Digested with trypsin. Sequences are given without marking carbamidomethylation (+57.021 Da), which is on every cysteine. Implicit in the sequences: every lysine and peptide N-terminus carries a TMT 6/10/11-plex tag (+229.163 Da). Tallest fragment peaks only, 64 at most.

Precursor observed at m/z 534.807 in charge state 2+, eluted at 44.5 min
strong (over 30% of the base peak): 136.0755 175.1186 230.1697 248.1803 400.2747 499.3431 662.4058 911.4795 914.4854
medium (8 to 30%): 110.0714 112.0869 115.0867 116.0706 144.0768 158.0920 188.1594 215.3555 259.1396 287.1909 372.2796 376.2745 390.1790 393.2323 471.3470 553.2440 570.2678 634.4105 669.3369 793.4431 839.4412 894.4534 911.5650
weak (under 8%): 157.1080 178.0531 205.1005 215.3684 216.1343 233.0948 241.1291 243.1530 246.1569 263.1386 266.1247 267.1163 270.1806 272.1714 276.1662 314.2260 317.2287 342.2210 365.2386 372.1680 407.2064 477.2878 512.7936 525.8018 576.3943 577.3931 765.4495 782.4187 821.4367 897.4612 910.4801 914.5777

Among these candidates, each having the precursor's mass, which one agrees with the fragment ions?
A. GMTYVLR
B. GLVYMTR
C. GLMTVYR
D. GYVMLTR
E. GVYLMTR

Option B. Ion matches (b and y): 3 for A, 11 for B, 5 for C, 5 for D and 7 for E.

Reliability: confident, 99%
Fragment annotation: 112.0869: Imm-R-NH3 | 136.0755: Imm-Y | 157.1080: y1-H2O+ | 158.0920: y1-NH3+ | 175.1186: y1+ | 205.1005: int(MT-CO) | 230.1697: cleaved tag | 233.0948: int(MT) | 259.1396: y2-NH3+ | 263.1386: int(VY) | 276.1662: y2+ | 287.1909: b1+ | 372.2796: a2+ | 390.1790: y3-NH3+ | 400.2747: b2+ | 407.2064: y3+ | 471.3470: a3+ | 499.3431: b3+ | 525.8018: precursor-H2O++ | 553.2440: y4-NH3+ | 570.2678: y4+ | 634.4105: a4+ | 662.4058: b4+ | 669.3369: y5+ | 765.4495: a5+ | 782.4187: y6+ | 793.4431: b5+